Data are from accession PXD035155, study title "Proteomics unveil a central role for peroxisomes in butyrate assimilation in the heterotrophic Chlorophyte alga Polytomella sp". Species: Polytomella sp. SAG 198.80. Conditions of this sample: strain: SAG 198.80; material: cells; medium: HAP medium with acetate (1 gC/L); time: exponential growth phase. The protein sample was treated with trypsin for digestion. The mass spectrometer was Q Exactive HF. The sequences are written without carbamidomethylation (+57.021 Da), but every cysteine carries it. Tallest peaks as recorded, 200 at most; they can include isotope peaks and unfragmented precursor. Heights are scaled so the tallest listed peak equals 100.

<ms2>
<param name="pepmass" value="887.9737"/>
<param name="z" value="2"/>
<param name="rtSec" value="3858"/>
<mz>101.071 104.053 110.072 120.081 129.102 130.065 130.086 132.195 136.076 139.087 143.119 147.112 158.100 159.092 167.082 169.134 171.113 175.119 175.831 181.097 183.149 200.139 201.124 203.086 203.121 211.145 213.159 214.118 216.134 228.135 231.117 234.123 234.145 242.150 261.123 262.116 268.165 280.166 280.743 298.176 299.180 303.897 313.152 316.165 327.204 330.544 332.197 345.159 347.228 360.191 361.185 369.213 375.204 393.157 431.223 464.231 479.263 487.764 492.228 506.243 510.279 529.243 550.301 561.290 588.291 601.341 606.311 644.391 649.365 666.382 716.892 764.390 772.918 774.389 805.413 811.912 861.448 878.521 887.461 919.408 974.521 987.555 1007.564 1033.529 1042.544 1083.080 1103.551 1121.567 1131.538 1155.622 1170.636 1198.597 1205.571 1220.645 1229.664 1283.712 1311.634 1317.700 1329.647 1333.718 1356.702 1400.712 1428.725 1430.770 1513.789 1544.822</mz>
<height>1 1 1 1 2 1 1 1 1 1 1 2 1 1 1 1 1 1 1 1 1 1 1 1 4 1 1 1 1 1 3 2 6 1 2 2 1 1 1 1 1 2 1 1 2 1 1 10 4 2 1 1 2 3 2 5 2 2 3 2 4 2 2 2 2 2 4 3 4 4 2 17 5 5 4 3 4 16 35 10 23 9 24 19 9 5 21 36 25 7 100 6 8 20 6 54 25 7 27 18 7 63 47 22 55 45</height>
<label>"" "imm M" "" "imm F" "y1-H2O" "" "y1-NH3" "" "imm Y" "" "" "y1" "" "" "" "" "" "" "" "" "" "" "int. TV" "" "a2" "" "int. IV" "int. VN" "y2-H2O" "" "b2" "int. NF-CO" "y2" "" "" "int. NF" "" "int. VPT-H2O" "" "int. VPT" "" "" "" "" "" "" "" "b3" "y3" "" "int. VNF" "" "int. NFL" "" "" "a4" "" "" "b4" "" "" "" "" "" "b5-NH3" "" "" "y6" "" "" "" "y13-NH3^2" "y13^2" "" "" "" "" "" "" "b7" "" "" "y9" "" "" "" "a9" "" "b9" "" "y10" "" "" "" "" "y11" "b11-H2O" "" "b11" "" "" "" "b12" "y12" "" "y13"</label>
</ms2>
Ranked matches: {"MVNFLYEIVPTVLSK plus a sodium ion in place of a proton (+21.982 Da), site not determined": "probable, 90%"}
Source protein: Citrate synthase (PPAR00522_LOCUS15355, A0A6U0X887)
Position in protein: 377-391